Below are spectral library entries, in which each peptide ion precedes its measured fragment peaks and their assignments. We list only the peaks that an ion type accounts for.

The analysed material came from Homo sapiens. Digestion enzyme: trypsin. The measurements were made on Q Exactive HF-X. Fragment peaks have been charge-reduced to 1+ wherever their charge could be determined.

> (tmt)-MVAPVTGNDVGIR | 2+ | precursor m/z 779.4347
158.093 [5] y1-NH3
175.119 [20] y1
230.171 [100] cleaved tag
328.199 [4] y3-NH3
333.217 [15] a1
345.226 [4] y3
361.211 [35] b1
388.147 [4] TGND internal
427.267 [3] y4-NH3
432.285 [8] a2
444.294 [38] y4
460.280 [27] b2
503.322 [4] a3
531.318 [22] b3
584.269 [4] PVTGND internal
727.440 [8] b5
Confidence in the match: very strong, 99%

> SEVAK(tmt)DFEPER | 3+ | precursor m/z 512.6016
102.055 [12] immonium E
112.087 [6] immonium R-NH3
120.081 [19] immonium F
143.118 [6] VA-CO internal
158.093 [7] y1-NH3
171.113 [5] VA internal
175.120 [67] y1
189.088 [96] a2
199.072 [3] b2-H2O
199.108 [7] EP-CO internal
217.083 [100] b2
227.103 [13] EP internal
230.171 [94] cleaved tag
235.108 [9] DF-CO internal
263.104 [3] DF internal
287.136 [5] y2-NH3
316.151 [11] b3
384.189 [30] y3-NH3
401.216 [68] y3
429.304 [17] AK(tmt) internal
473.294 [13] K(tmt)D internal
528.372 [16] VAK(tmt) internal
530.258 [14] y4
544.331 [29] AK(tmt)D internal
643.399 [18] VAK(tmt)D internal
677.328 [40] y5
691.400 [4] AK(tmt)DF internal
749.405 [5] K(tmt)DFE internal
792.355 [18] y6
1149.614 [24] y7
1220.651 [48] y8
1319.720 [30] y9
Confidence in the match: very strong, 99%

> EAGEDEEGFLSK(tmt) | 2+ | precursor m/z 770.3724
102.055 [25] a1
120.081 [11] immonium F
159.077 [7] GE-CO internal
173.093 [16] a2
183.077 [23] b2-H2O
187.072 [57] GE internal
201.087 [9] b2
217.082 [8] ED-CO internal
227.067 [8] ED-H2O internal
230.171 [62] cleaved tag
240.098 [4] b3-H2O
241.083 [9] EE-H2O internal
245.077 [32] ED internal
258.109 [13] b3
259.093 [9] EE internal
284.089 [25] GED-H2O internal
298.104 [6] EEG-H2O internal
302.099 [32] GED internal
316.115 [6] EEG internal
356.110 [10] EDE-H2O internal
369.141 [8] b4-H2O
373.136 [6] AGED internal
374.120 [11] EDE internal
376.277 [48] y1
431.142 [8] GEDE internal
445.299 [3] y2-H2O
463.309 [100] y2
484.169 [10] b5-H2O
576.393 [67] y3
723.462 [23] y4
780.484 [65] y5
891.518 [6] y6-H2O
909.527 [22] y6
1020.559 [4] y7-H2O
1038.570 [9] y7
1153.598 [9] y8
Confidence in the match: very strong, 99%